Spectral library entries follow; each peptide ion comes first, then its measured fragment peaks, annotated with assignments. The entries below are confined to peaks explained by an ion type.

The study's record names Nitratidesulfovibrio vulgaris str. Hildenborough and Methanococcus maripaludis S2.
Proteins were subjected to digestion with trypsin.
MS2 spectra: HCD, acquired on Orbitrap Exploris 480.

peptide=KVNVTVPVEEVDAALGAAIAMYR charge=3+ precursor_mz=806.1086
852.44 (100) (y8) | 641.40 (53) (b6) | 965.53 (32) (y9) | 669.31 (26) (internal PVEEVD) | 724.38 (22) (y6) | 795.42 (21) (y7) | 653.35 (19) (y5) | 540.26 (18) (y4) |
1095.61 (16) (b10) | 1036.57 (15) (y10) | 655.35 (13) (b12^2+) | 1222.63 (11) (y12) | 469.22 (11) (y3) | 837.53 (10) (b8) | 690.88 (10) (b13^2+) | 548.31 (10) (b10^2+) |
455.22 (9) (internal PVEE) | 717.39 (7) (b14-H2O^2+) | 623.39 (7) (b6-H2O) | 441.28 (7) (b4) | 681.87 (6) (b13-H2O^2+) | 326.17 (6) (internal PVE) | 554.29 (6) (internal PVEEV) | 1107.60 (6) (y11) |
175.12 (5) (y1) | 214.12 (5) (internal VN) | 102.06 (5) (immonium E) | 597.84 (5) (b11^2+) | 338.18 (5) (y2) | 542.34 (4) (b5) | 1451.79 (4) (b14) | 197.13 (4) (internal VP)
Confidence: 0.99

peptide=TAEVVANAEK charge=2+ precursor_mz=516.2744
145.10 (100) (a2) | 631.34 (91) (y6) | 173.09 (89) (b2) | 859.45 (86) (y8) | 730.41 (69) (y7) | 532.27 (63) (y5) | 302.13 (52) (b3) | 129.10 (23) (y1-H2O) |
461.24 (19) (y4) | 841.45 (13) (y8-H2O) | 930.49 (13) (y9) | 201.09 (12) (internal AE) | 347.19 (12) (y3) | 229.12 (11) (internal EV) | 401.20 (11) (b4) | 201.12 (10) (internal EV-CO) |
211.11 (8) (internal EV-H2O) | 102.05 (8) (immonium E) | 276.16 (7) (y2) | 356.19 (7) (internal VANA) | 147.11 (7) (y1) | 842.43 (6) (y8-NH3)
Confidence: 0.99